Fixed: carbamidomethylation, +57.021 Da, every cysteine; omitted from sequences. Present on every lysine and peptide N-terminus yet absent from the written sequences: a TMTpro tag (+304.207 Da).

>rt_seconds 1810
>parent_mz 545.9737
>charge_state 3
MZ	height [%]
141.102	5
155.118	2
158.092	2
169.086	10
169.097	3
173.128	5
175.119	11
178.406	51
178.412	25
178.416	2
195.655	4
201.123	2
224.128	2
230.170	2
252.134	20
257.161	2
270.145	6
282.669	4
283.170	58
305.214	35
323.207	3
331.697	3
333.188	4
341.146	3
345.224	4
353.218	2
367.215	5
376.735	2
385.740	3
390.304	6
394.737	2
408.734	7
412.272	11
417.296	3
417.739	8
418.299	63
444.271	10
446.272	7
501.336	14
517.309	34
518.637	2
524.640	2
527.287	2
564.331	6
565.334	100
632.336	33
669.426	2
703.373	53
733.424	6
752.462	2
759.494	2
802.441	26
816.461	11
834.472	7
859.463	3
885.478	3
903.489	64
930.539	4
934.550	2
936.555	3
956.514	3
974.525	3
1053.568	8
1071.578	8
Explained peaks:
mz,ion
565.33,b2+
903.49,y9+
418.30,b1+
703.37,y7+
305.21,whole tag
517.31,y5+
632.34,y6+
802.44,y8+
252.13,int PAT-H2O
501.34,b2-CH4SO+
175.12,y1+
816.46,b5-H2O+
1071.58,y11+
1053.57,y11-H2O+
834.47,b5+
446.27,y4+
390.30,a1+
270.15,int PAT
733.42,b4+
141.10,int PA-CO
173.13,int TV-CO
345.22,y3+
885.48,y9-H2O+
956.51,y10-H2O+
974.53,y10+
169.10,int PA
158.09,y1-NH3+
257.16,y2-NH3+
201.12,int TV
527.29,y11-H2O++
669.43,b4-CH4SO+
524.64,p-CH4SO+++
Top hit: IM[Oxidation]PATVADATAVR, very high
PTMs: oxidation on M2; Molecular formula: C64[13C]7H123N17[15N]2O22S; Mass error: +0.4 ppm; Explained intensity: 69%; Backbone bonds with an ion: 11 of 12; Protein: E3 ubiquitin-protein ligase UBR4 (UBR4, Q5T4S7); Residues: 284-296; Neutral mass: 1634.899 Da; Specificity: one end was not made by the enzyme; Residues whose order the peaks leave open: A11-V12

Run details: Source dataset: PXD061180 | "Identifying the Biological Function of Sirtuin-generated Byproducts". Source species: Homo sapiens. The sample: strain: HCT116; material: cell lysate; extract: soluble fraction after 48-58 °C heat gradient; multiplexed treatments: water control, O-acetyl-ADP-ribose, ADP-ribose, nicotinamide, NAD, AMP (1 mM each). Proteins were subjected to digestion with trypsin. The measurements used Orbitrap Fusion Lumos as the mass spectrometer and HCD for fragmentation.